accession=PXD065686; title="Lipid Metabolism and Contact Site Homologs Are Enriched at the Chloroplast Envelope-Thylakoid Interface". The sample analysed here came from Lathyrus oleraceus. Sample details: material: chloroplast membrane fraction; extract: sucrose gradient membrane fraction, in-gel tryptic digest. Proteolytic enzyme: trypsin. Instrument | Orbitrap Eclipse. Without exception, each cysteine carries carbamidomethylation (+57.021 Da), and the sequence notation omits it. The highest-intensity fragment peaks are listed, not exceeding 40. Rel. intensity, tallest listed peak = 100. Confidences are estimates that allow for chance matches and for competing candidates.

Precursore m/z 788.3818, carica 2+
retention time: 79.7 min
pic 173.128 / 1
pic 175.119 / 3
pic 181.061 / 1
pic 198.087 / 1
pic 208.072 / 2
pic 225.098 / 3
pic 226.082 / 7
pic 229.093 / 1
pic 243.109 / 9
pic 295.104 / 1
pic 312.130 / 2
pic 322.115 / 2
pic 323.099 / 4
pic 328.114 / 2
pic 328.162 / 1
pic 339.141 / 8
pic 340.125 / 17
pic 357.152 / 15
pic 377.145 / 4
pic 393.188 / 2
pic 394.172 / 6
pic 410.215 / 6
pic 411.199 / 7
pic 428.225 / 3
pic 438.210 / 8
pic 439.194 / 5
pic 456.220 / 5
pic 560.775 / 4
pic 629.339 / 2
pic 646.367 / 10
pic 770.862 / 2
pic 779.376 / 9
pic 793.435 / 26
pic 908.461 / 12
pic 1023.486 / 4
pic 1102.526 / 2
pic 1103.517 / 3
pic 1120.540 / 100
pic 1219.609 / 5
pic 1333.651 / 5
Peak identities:
175.119  y1
225.098  b2-H2O
226.082  b2-NH3
229.093  NN internal
243.109  b2
328.114  PDD internal
328.162  NNV internal
339.141  b3-H2O
340.125  b3-NH3
357.152  b3
428.225  a4
438.210  b4-H2O
439.194  b4-NH3
456.220  b4
560.775  y9^2
629.339  y5-NH3
646.367  y5
779.376  parent-H2O^2
793.435  y6
908.461  y7
1023.486  y8
1102.526  y9-H2O
1103.517  y9-NH3
1120.540  y9
1219.609  y10
1333.651  y11
Putative peptide: QNNVPDDFPNFIR
Probability correct: 99%
Mods: none
Elemental formula: C70H102N20O22
Precursor mass error: +0.8 ppm
Intensity explained: 87%
Bond coverage: 8 of 12
Source protein: peptidylprolyl isomerase (KIW84_046351, A0A9D4XLM0)
Species: Pisum sativum